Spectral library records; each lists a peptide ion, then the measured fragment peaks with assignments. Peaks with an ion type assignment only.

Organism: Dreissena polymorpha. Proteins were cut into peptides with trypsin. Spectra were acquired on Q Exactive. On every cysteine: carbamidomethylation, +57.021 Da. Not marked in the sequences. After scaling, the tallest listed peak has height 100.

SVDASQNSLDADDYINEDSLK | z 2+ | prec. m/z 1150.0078
159.113 33 "a2+"
187.071 9 "int DA"
187.108 32 "b2+"
216.098 17 "int SQ"
274.102 10 "int DAS"
287.136 9 "int ASQ"
302.134 63 "b3+"
347.227 31 "y3+"
355.159 24 "b4-H2O+"
373.171 28 "b4+"
462.257 38 "y4+"
591.297 25 "y5+"
705.342 95 "y6+"
771.319 30 "b8-H2O+"
818.420 43 "y7+"
981.489 48 "y8+"
1096.512 44 "y9+"
1211.547 48 "y10+"
1282.583 77 "y11+"
1397.605 100 "y12+"
1510.693 45 "y13+"
1597.719 49 "y14+"
1711.765 50 "y15+"
1822.788 10 "y16-NH3+"
Estimated confidence: 90%

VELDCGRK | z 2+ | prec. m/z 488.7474
72.081 100 "immonium V"
84.045 7 "immonium E-H2O"
84.081 60 "immonium K-NH3"
86.097 70 "immonium L/I"
102.055 16 "immonium E"
112.087 5 "immonium R-NH3"
129.103 58 "y1-H2O+"
133.043 5 "immonium C(cam)"
147.113 6 "y1+"
201.123 90 "a2+"
229.119 63 "b2+"
303.215 8 "y2+"
360.238 6 "y3+"
374.691 18 "y6++"
430.210 31 "y7-H2O++"
439.212 7 "y7++"
520.266 48 "y4+"
635.298 37 "y5+"
748.377 64 "y6+"
877.414 25 "y7+"
Estimated confidence: 99%

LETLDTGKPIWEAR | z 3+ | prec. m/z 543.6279
175.119 66 "y1+"
215.139 68 "a2+"
243.135 42 "b2+"
246.156 23 "y2+"
386.212 17 "y6++"
561.279 18 "y4+"
693.872 10 "y12++"
771.415 100 "y6+"
956.522 16 "y8+"
1172.600 13 "y10+"
Estimated confidence: 99%